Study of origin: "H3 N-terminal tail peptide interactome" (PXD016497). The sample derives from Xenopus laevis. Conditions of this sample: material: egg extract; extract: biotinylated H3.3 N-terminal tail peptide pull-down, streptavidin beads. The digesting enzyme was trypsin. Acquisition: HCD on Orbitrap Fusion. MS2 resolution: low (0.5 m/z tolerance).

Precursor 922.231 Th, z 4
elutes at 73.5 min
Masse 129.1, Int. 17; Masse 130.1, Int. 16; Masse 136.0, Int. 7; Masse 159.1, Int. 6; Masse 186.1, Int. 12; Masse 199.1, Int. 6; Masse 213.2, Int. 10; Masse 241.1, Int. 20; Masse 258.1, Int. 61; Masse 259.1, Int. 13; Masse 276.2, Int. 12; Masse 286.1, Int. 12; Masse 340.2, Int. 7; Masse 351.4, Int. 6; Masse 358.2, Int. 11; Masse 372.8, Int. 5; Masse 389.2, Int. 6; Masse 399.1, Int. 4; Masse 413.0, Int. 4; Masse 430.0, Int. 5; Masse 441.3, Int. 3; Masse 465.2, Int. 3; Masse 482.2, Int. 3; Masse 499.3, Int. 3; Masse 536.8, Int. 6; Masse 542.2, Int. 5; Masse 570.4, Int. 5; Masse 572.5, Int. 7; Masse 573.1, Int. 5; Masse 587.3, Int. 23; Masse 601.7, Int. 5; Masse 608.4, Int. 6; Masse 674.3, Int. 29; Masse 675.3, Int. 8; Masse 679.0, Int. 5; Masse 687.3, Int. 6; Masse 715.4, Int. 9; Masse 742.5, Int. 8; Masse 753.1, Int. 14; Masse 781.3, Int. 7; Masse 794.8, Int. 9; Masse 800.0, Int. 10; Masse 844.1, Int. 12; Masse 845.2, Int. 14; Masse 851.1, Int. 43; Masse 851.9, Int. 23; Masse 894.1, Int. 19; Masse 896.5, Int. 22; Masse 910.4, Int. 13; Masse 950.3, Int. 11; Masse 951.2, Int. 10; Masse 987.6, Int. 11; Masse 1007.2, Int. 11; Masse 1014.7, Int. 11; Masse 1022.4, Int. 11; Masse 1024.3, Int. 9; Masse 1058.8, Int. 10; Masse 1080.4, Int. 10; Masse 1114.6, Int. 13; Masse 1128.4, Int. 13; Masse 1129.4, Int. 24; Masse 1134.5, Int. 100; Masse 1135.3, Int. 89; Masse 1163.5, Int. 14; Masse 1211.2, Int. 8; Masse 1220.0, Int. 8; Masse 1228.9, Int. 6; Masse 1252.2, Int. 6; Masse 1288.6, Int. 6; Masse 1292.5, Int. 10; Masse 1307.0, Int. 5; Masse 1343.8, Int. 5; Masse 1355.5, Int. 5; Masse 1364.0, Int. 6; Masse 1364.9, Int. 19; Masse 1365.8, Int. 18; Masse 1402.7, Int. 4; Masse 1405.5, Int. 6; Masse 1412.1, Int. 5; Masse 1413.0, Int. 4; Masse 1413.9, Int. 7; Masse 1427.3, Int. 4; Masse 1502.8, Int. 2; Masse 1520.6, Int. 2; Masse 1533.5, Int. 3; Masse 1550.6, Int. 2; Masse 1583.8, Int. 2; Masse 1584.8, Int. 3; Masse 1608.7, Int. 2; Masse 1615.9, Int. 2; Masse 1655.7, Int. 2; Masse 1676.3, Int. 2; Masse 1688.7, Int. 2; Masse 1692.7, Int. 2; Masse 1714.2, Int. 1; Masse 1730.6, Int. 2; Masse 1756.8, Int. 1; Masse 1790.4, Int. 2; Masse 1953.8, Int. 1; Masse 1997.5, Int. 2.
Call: WVPEITHHCPKTPFLLVGTQIDLRDDPSTIEK 99%
Calculated mass: 3684.8974 Da
Intensity explained: 39%
Cleavages seen: 12 of 31
Observed mass: 3684.895 Da
Labelled peaks: 129.1 = y1-H2O, 258.1 = a2, 276.2 = y2, 286.1 = b2, 389.2 = y3, 587.3 = y10++, 674.3 = y6, 675.3 = y6 isotope, 715.4 = b12++, 753.1 = y20+++, 894.1 = y16++ or b15++, 896.5 = y24+++, 950.3 = y17++ or b16++, 987.6 = y26+++, 1007.2 = y18++, 1080.4 = y19++, 1129.4 = y20++, 1134.5 = y30+++, 1288.6 = y11, 1292.5 = y23++, 1343.8 = y24++, 1655.7 = b14-H2O